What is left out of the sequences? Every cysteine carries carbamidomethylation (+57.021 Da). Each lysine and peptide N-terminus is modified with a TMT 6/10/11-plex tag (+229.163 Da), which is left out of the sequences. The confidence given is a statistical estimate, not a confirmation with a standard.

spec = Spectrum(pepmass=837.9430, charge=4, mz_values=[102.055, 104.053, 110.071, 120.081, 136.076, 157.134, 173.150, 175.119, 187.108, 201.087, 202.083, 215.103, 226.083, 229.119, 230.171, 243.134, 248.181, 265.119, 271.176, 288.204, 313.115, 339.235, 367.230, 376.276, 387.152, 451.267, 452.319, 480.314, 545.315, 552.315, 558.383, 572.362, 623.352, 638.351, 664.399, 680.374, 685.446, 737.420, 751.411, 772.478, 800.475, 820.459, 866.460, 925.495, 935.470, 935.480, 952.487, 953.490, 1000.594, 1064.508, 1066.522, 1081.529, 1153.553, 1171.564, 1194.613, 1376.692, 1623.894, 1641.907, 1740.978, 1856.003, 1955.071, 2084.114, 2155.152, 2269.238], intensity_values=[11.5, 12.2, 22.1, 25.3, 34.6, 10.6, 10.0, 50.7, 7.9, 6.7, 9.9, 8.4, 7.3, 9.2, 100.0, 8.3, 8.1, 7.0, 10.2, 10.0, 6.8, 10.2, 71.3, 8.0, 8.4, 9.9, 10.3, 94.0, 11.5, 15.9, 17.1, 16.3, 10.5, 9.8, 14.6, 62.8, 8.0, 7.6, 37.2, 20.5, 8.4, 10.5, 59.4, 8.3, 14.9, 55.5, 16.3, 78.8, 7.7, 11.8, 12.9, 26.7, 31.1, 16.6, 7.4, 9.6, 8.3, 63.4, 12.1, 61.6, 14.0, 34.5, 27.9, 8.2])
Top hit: HLPSSDSMSLKVDVEALENSAGATYIR
Match probability: 99%
Other candidates: -
Molecular formula: C139[13C]8H240N36[15N]2O48S
Precursor error: -0.2 ppm
Share of listed intensity explained: 88%
Cleavages seen: 21 of 26
Organism: Homo sapiens
Measured neutral mass: 3347.743 Da
Stretches of unproven order: P3-S4, S5-D6, M8-S9, L10-K11, N19-S20
Fragment annotation: 175.119 y1+ +R, 288.204 y2+ +I, 451.267 y3+ +Y, 552.315 y4+ +T, 623.352 y5+ +A, 680.374 y6+ +G, 751.411 y7+ +A, 952.487 y9+ +NS, 1081.529 y10+ +E, 1194.613 y11+ +L, 367.230 b1+ +H, 480.314 b2+ +L, 664.399 b4+ +PS, 866.460 b6+ +SD, 953.490 b7+ +S, 1171.564 b9+ +MS, 1641.907 b11+ +LK, 1740.978 b12+ +V, 1856.003 b13+ +D, 1955.071 b14+ +V, 2084.114 b15+ +E, 2155.152 b16+ +A, 271.176 y2-NH3+, 1064.508 y10-NH3+, 1376.692 y13-H2O+, 935.480 b7-H2O+, 1066.522 b8-H2O+, 1153.553 b9-H2O+, 1623.894 b11-H2O+, 339.235 a1+, 452.319 a2+, 925.495 a7+, 187.108 internal VD-CO, 201.087 internal EA, 202.083 internal NS, 215.103 internal VD, 229.119 internal VE, 243.134 internal LE, 265.119 internal TY, 387.152 internal PSSD, 558.383 internal SLK, 572.362 internal KVD, 685.446 internal LKVD, 102.055 immonium E, 104.053 immonium M, 110.071 immonium H, 136.076 immonium Y, 230.171 whole tag

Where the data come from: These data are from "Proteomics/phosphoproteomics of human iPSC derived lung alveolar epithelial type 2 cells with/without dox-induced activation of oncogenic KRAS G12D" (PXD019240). Sample from Homo sapiens. The sample: strain: iPSC line with NKX2-1 GFP and SFTPC tdTomato reporters; material: iPSC-derived alveolar epithelial type 2 cells; genotype: doxycycline-inducible KRAS G12D in AAVS1; extract: whole proteome; tmt mix: doxycycline vs vehicle. Enzymatic digestion was performed using trypsin. The instrument used was Q Exactive HF-X. These are deconvoluted peaks, so an ion of higher charge, the precursor included, can appear at its 1+ m/z.